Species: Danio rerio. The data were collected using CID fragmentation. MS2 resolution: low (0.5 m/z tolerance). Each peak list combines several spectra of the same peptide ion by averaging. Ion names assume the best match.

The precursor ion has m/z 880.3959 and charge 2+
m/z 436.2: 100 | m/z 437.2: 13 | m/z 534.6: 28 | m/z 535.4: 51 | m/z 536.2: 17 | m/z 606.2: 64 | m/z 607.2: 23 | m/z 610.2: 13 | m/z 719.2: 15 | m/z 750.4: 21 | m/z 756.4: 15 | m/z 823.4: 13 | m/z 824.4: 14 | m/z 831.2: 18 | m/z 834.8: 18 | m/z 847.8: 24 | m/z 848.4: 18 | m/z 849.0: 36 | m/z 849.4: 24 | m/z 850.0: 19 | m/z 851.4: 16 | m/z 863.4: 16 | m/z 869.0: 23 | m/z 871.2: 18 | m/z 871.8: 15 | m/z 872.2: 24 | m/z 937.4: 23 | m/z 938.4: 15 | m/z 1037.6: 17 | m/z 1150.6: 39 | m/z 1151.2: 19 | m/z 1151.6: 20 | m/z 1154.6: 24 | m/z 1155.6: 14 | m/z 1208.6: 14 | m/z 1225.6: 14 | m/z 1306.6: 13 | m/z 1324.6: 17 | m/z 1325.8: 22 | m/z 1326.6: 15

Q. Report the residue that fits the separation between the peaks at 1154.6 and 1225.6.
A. The two peaks differ by 71.0; this matches alanine (A), residue mass 71.0.

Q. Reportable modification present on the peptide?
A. Yep: oxidation on M2, oxidation on M3, oxidation on M8 and carbamidomethylation on C13.

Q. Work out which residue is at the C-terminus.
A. Arginine, i.e. R.

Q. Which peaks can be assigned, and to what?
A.
- 436.2: y3
- 437.2: y3 isotope
- 535.4: y4
- 606.2: y5
- 607.2: y5 isotope
- 610.2: b5
- 719.2: y6
- 756.4: y13++
- 823.4: b7
- 871.2: parent-H2O++
- 872.2: parent-NH3++
- 937.4: y8
- 938.4: y8 isotope
- 1150.6: y10
- 1154.6: b10
- 1155.6: b10 isotope
- 1208.6: b11-NH3
- 1225.6: b11
- 1306.6: b12-H2O
- 1324.6: b12

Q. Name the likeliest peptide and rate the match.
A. TM[Oxidation]M[Oxidation]DVNVM[Oxidation]ALAVC[Carbamidomethyl]TR, probability 99%